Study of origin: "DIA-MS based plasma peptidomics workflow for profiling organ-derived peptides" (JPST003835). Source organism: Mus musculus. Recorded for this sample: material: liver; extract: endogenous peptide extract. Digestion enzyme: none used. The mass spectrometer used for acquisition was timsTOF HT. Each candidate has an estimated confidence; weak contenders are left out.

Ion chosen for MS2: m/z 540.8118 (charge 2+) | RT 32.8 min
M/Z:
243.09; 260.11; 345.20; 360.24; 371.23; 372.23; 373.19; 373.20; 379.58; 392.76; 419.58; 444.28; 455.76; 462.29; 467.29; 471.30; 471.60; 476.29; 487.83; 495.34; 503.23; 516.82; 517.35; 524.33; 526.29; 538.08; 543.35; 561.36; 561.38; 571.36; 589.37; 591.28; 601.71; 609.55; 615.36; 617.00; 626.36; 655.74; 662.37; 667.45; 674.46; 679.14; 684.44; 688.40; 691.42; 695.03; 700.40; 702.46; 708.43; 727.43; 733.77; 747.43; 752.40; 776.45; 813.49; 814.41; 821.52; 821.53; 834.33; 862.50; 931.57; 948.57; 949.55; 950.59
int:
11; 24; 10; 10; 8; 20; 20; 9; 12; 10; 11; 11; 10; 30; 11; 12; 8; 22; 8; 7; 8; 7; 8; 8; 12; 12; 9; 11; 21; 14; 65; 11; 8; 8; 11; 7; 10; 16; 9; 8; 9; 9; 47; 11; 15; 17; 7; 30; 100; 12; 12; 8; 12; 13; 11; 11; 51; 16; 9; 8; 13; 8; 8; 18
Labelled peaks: 462.29 = y4, 561.36 = y5, 708.43 = y6, 821.52 = y7, 260.11 = b2, 373.19 = b3, 747.43 = b6, 444.28 = y4-H2O, 543.35 = y5-H2O, 931.57 = y8-H2O, 503.23 = b4-NH3, 476.29 = int. FVKT
Sequence: MQIFVKTLT (99%)
Modifications: none
Elemental formula: C50H85N11O13S
Error: +3.8 ppm
Intensity explained: 31%
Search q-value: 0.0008
Measured neutral mass: 1079.609 Da
Order taken from the database: M1-Q2, T7-T9